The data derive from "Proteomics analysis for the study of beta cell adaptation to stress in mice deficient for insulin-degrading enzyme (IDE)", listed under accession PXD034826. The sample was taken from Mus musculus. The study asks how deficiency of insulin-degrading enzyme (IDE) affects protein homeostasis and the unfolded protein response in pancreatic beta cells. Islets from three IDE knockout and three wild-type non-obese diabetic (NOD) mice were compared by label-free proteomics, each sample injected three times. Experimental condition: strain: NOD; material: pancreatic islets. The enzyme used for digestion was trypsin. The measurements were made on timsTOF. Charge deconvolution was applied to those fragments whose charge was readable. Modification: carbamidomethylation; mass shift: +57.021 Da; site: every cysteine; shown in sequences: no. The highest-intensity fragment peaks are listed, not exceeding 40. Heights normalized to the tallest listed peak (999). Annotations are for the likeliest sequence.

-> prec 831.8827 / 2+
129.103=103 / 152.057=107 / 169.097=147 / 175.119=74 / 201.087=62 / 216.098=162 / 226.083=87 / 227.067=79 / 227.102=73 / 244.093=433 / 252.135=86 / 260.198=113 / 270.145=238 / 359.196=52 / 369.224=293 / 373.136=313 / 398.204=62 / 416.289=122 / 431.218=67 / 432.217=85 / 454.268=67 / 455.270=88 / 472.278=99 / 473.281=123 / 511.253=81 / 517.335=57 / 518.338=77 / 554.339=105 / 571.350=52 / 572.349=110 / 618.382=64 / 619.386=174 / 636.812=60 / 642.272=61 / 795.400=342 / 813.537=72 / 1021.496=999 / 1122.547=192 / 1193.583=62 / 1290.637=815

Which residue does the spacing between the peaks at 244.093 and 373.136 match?
The spacing comes out at 129.043. That corresponds to glutamate (E), residue mass 129.043.

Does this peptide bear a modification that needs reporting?
Negative.

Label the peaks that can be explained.
169.10 int. PA; 175.12 y1; 201.09 int. EA; 216.10 a2; 226.08 b2-H2O; 227.07 b2-NH3; 227.10 int. EP; 244.09 b2; 252.14 int. PAT-H2O; 270.15 int. PAT; 369.22 y3; 373.14 b3; 398.20 y7++; 511.25 y9++; 636.81 y12-H2O++; 642.27 b6; 795.40 y7; 1021.50 y9; 1122.55 y10; 1193.58 y11; 1290.64 y12

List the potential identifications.
* NEEPATPEPEAEPPR: 99%

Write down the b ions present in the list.
b2, b3 and b6.

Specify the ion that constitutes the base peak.
What appears at m/z 1021.496 is y9, namely the last 9 residues (PEPEAEPPR), charge 1+.

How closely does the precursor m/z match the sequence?
A theoretical m/z of 831.8839 puts the error at -1.5 ppm.